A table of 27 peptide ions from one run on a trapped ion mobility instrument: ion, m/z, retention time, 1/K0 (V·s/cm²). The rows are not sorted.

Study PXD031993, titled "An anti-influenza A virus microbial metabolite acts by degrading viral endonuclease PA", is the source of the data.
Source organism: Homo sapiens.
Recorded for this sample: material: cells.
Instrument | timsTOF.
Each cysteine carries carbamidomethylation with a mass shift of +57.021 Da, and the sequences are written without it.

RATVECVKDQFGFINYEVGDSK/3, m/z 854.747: 50.3 min, 1/K0 0.975
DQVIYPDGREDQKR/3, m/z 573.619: 11.9 min, 1/K0 0.797
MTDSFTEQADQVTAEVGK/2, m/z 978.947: 48.2 min, 1/K0 1.151
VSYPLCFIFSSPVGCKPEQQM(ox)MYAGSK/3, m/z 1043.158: 77.0 min, 1/K0 1.087
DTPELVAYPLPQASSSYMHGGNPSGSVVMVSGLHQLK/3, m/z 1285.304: 69.0 min, 1/K0 1.222
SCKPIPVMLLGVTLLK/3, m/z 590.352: 81.9 min, 1/K0 0.912
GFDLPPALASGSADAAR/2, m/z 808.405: 57.2 min, 1/K0 1.054
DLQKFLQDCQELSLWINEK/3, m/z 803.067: 63.0 min, 1/K0 1.045
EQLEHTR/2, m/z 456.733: 6.6 min, 1/K0 0.812
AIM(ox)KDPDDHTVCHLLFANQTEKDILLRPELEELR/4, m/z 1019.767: 63.0 min, 1/K0 1.178
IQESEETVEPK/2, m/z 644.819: 12.2 min, 1/K0 0.960
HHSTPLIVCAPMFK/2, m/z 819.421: 44.2 min, 1/K0 1.103
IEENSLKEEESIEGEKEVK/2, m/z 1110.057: 21.6 min, 1/K0 1.252
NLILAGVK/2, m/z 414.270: 38.7 min, 1/K0 0.779
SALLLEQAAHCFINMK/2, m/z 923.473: 73.4 min, 1/K0 1.234
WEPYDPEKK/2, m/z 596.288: 21.4 min, 1/K0 0.921
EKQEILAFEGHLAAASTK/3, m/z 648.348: 40.8 min, 1/K0 0.941
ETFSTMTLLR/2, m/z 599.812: 55.4 min, 1/K0 0.916
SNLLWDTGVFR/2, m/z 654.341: 69.7 min, 1/K0 0.960
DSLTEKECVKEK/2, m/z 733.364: 7.4 min, 1/K0 1.027
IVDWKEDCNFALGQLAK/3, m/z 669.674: 59.5 min, 1/K0 0.885
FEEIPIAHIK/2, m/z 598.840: 41.9 min, 1/K0 0.951
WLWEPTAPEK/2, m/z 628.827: 56.5 min, 1/K0 0.914
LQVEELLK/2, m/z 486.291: 49.5 min, 1/K0 0.850
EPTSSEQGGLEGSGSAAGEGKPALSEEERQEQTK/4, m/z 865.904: 18.7 min, 1/K0 1.110
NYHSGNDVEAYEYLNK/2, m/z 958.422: 31.0 min, 1/K0 1.127
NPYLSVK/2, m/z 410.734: 21.8 min, 1/K0 0.792